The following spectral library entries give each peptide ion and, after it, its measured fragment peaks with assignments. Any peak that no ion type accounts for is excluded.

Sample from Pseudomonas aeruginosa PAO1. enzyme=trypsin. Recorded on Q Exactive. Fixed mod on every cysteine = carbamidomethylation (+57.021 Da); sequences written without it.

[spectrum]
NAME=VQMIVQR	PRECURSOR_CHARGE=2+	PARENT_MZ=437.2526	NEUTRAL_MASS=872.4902
157.108(2) y1-H2O
158.092(8) y1-NH3
175.119(62) y1
200.139(7) a2
211.108(16) b2-NH3
217.138(4) internal-MI-CO
228.134(38) b2
245.130(7) internal-MI
286.151(9) y2-NH3
303.177(12) y2
385.220(8) y3-NH3
402.250(18) y3
472.255(2) b4
515.329(27) y4
646.367(100) y5
757.399(14) y6-NH3
774.425(10) y6
Confidence: confident

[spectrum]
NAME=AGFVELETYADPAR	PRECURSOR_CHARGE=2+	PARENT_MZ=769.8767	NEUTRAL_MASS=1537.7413
175.118(33) y1
229.117(13) internal-VE
276.134(20) b3
343.208(100) y3
529.268(12) y5
692.335(12) y6
793.379(31) y7
922.422(31) y8
1035.515(15) y9
1164.550(40) y10
Confidence: confident

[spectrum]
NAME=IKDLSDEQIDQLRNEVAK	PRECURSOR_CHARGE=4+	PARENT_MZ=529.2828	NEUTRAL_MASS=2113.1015
200.138(10) y2-H2O
201.123(52) y2-NH3
203.066(17) internal-SD
218.150(62) y2
229.118(23) internal-DL
242.186(6) b2
244.093(16) internal-DQ
244.129(7) internal-KD
245.077(6) internal-DE
317.218(7) y3
327.675(6) b6-H2O 2+
332.107(9) internal-SDE
357.213(26) b3
470.765(19) y8-NH3 2+
479.279(35) y8 2+
513.276(6) internal-DQLR
536.790(100) y9 2+
593.332(85) y10 2+
648.356(9) y11-H2O 2+
648.848(55) y11-NH3 2+
654.344(8) b6-H2O
657.363(28) y11 2+
672.354(25) b6
713.376(7) y12-NH3 2+
716.398(6) y6
721.884(7) y12 2+
929.456(10) b8
1072.578(19) y9
Confidence: confident